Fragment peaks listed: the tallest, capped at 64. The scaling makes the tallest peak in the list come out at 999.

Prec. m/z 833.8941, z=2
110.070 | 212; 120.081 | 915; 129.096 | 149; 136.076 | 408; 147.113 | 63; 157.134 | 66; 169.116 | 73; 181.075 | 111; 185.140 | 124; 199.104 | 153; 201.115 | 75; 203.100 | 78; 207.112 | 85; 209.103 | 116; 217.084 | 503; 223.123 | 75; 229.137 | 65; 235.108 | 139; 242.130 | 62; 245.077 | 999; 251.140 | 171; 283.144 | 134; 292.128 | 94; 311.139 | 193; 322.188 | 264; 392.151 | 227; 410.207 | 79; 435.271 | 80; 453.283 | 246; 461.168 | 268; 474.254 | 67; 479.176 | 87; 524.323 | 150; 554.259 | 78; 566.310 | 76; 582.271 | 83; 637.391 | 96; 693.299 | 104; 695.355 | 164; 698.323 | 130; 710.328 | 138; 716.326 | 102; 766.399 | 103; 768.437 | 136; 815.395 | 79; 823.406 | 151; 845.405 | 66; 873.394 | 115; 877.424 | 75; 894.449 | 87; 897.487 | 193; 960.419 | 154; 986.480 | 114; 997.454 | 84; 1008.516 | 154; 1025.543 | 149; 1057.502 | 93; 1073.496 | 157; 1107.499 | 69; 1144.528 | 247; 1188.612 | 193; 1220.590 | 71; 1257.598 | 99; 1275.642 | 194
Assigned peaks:
m/z 453.283: y4
m/z 524.323: y5
m/z 637.391: y6
m/z 768.437: y7
m/z 897.487: y8
m/z 1025.543: y9
m/z 1188.612: y10
m/z 1275.642: y11
m/z 245.077: b2
m/z 392.151: b3
m/z 479.176: b4
m/z 435.271: y4-H2O
m/z 1008.516: y9-NH3
m/z 461.168: b4-H2O
m/z 217.084: a2
m/z 207.112: internal-FS-CO
m/z 209.103: internal-AH
m/z 235.108: internal-FS
m/z 292.128: internal-YQ
m/z 322.188: internal-IAH
m/z 110.070: imm(H)
m/z 120.081: imm(F)
m/z 136.076: imm(Y)
Possible identities:
#1 DEFSYQEMIAHLAL 0.99
Monoisotopic mass: 1665.7709 Da; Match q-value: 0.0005; Precursor neutral mass: 1665.774 Da; Specificity: one end was not made by the enzyme; Residues whose order the peaks leave open: D1-E2, H11-L14

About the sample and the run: Proteolysis was carried out with trypsin.